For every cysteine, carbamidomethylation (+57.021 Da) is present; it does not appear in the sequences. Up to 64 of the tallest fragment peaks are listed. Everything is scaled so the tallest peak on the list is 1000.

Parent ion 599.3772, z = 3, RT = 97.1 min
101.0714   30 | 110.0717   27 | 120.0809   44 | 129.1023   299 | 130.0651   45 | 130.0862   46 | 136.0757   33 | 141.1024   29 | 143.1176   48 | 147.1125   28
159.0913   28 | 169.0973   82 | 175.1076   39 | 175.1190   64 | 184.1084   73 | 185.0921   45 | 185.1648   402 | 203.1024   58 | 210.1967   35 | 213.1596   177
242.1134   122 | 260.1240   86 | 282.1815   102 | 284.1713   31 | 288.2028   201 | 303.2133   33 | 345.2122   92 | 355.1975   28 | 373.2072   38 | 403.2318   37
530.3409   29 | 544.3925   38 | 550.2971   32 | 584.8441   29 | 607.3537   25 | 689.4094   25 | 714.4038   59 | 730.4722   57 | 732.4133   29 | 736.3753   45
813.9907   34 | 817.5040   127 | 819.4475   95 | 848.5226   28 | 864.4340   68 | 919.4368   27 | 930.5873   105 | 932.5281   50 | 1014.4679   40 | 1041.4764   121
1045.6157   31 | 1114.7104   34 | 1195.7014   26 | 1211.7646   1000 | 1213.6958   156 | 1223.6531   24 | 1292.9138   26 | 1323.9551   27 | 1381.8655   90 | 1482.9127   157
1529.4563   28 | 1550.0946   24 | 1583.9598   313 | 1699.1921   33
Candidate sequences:
#1 VLTTGLPALISWIKRK (prob. 99%)
Mass error: +0.8 ppm | Matched intensity: 66% | Cleavages seen: 11 of 15 | Species: Apis mellifera | Neutral mass: 1795.110 Da | Order not shown by the fragments: V1-L2, G5-L6, A8-L9, I13-K14
Assigned peaks: 1211.7646 = y(10); 185.1648 = a(2); 1583.9598 = y(14); 129.1023 = y(1)-H2O; 213.1596 = b(2); 1482.9127 = y(13); 817.5040 = y(6); 242.1134 = int. TTG-H2O; 930.5873 = y(7); 282.1815 = int. LPA; 1381.8655 = y(12); 260.1240 = int. TTG; 169.0973 = int. PA; 203.1024 = int. TT; 730.4722 = y(5); 130.0862 = y(1)-NH3; 185.0921 = int. TT-H2O; 175.1076 = int. TT-CO; 544.3925 = y(4); 373.2072 = int. LTTG; 1114.7104 = y(9); 303.2133 = y(2); 141.1024 = int. PA-CO; 848.5226 = b(9)-H2O; 147.1125 = y(1); 159.0913 = W immonium

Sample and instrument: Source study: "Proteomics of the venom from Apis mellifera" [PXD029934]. organism=Apis mellifera. Experimental condition: material: crude venom. The proteins were cleaved with trypsin. The mass spectrometer was Q Exactive HF-X.